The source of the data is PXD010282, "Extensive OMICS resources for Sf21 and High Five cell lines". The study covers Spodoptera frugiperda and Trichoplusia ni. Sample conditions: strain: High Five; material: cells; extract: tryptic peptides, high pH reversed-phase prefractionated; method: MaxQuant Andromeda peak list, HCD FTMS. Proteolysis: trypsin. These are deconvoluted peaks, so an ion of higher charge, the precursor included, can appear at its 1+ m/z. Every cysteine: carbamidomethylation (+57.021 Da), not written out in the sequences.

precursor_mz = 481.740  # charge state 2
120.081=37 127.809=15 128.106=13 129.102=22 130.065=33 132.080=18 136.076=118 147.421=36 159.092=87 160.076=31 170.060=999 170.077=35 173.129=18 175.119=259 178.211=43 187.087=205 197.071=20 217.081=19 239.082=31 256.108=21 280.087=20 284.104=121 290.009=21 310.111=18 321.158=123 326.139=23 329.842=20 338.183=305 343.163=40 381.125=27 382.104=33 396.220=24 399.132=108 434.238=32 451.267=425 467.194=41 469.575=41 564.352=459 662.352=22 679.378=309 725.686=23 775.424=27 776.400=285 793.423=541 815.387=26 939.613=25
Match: WN[Ammonia-loss]DLIYR - fair
Peak identities:
120.081=37 [?] 127.809=15 [?] 128.106=13 [?] 129.102=22 [?] 130.065=33 [?] 132.080=18 [?] 136.076=118 [Y immonium] 147.421=36 [?] 159.092=87 [W immonium] 160.076=31 [?] 170.060=999 [?] 170.077=35 [?] 173.129=18 [?] 175.119=259 [y1] 178.211=43 [?] 187.087=205 [?] 197.071=20 [?] 217.081=19 [?] 239.082=31 [?] 256.108=21 [a2] 280.087=20 [?] 284.104=121 [b2] 290.009=21 [?] 310.111=18 [?] 321.158=123 [y2-NH3] 326.139=23 [?] 329.842=20 [?] 338.183=305 [y2] 343.163=40 [?] 381.125=27 [b3-H2O] 382.104=33 [b3-NH3] 396.220=24 [?] 399.132=108 [b3] 434.238=32 [y3-NH3] 451.267=425 [y3] 467.194=41 [?] 469.575=41 [?] 564.352=459 [y4] 662.352=22 [y5-NH3] 679.378=309 [y5] 725.686=23 [?] 775.424=27 [?] 776.400=285 [y6] 793.423=541 [?] 815.387=26 [?] 939.613=25 [?]